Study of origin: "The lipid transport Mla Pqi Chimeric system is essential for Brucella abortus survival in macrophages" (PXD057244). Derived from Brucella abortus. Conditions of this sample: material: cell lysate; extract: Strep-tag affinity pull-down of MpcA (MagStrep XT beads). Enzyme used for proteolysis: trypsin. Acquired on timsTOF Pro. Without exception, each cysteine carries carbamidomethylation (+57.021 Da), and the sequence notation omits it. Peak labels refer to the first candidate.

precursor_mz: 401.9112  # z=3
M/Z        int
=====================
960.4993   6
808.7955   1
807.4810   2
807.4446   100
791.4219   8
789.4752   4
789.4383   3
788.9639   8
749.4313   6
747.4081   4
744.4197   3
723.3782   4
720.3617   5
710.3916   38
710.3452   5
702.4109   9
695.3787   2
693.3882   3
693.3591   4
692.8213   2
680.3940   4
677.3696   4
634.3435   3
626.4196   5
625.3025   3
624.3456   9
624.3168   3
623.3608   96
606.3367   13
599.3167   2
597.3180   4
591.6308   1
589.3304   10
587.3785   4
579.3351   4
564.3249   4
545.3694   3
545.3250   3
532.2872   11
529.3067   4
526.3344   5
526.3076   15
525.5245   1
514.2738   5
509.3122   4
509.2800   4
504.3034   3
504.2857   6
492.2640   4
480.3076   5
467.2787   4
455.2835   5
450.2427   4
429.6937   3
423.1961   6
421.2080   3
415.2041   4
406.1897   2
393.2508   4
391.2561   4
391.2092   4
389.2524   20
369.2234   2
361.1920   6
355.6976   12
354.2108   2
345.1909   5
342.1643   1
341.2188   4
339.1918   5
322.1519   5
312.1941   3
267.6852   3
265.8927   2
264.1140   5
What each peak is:
- 322.1519: internal SPH
- 355.6976: y6^2
- 389.2524: y3
- 509.2800: y4-NH3
- 526.3076: y4
- 532.2872: internal PSPHL
- 606.3367: y5-NH3
- 623.3608: y5
- 693.3591: y6-NH3
- 710.3916: y6
- 789.4383: y7-H2O
- 807.4446: y7
Interpretation: IIAVPSPHLTR
Confidence: 99%
PTMs: none | Formula: C55H94N16O14 | Calculated monoisotopic mass: 1202.7135 Da | Error: -1.5 ppm | Matched intensity: 55% | Backbone bonds with an ion: 5 of 10 | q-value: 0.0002 | Neutral mass: 1202.712 Da | Order not shown by the fragments: I1-V4, L9-R11